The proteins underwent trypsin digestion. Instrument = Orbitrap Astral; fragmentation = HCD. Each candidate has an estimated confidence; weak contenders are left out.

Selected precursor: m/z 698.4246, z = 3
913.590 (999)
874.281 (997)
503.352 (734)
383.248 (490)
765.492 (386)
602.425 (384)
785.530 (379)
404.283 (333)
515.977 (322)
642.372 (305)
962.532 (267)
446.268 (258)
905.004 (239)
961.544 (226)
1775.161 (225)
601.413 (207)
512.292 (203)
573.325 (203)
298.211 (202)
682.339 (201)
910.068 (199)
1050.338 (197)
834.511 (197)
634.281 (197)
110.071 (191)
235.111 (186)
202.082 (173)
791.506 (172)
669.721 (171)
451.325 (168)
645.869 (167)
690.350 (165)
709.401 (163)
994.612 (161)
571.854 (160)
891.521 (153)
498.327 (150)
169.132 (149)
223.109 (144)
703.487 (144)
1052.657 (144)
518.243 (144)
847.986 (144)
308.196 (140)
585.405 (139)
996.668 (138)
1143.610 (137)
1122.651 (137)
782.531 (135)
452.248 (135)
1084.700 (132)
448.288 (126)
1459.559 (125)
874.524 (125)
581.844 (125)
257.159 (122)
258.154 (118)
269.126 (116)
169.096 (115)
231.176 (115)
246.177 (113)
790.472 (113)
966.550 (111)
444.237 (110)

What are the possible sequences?
(tmtpro)-VVVYSNTIQSIIAIIR [near certain]

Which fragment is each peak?
913.59 is y(8), 503.35 is b(2), 765.49 is b(4), 602.43 is b(3), 785.53 is y(7), 404.28 is b(1), 298.21 is int IIA, 834.51 is b(5)-H2O, 585.41 is y(5), 448.29 is y(8)-H2O 2+, 966.55 is b(6)

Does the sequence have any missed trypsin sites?
None.

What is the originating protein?
Guanine nucleotide-binding protein G(i) subunit alpha-3 (GNAI3, P08754), residues 71 to 86.

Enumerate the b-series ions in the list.
b1, b2, b3, b4 and b6.

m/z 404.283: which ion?
The peak at m/z 404.283 is assigned to b(1), which represents the first residue (V), charge 1+.